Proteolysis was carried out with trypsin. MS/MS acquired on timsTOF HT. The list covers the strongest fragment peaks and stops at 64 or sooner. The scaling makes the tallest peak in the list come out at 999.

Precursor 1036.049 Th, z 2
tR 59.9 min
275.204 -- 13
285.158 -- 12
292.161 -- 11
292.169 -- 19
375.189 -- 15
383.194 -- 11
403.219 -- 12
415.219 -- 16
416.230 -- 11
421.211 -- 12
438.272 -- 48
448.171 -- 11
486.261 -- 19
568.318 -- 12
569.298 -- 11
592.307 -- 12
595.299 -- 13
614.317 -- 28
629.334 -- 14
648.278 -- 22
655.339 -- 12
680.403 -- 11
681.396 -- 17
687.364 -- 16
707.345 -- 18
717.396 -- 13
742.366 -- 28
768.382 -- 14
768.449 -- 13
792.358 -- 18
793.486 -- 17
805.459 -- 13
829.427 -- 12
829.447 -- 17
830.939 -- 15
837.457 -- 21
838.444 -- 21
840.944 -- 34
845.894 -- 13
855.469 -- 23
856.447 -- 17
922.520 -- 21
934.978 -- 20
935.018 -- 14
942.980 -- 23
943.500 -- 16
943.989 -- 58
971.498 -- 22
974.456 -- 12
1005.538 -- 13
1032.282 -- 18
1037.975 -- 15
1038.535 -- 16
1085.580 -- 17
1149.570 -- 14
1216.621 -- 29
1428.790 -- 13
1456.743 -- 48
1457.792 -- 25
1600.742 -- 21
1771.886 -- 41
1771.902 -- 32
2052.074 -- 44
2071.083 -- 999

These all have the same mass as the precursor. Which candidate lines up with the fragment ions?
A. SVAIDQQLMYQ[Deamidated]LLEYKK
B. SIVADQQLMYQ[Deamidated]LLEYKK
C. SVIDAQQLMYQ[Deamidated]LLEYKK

Select C (SVIDAQQLMYQ[Deamidated]LLEYKK).

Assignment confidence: secure
Peak annotations: 275.204 (y2), 415.219 (b4), 438.272 (y3), 486.261 (b5), 614.317 (b6), 680.403 (y5), 742.366 (b7), 793.486 (y6), 837.457 (b8-H2O), 838.444 (b8-NH3), 855.469 (b8), 922.520 (y7), 942.980 (y15 2+), 1085.580 (y8), 1149.570 (b10), 1216.621 (y9), 1457.792 (y11), 1771.886 (y14), 2071.083 (precursor)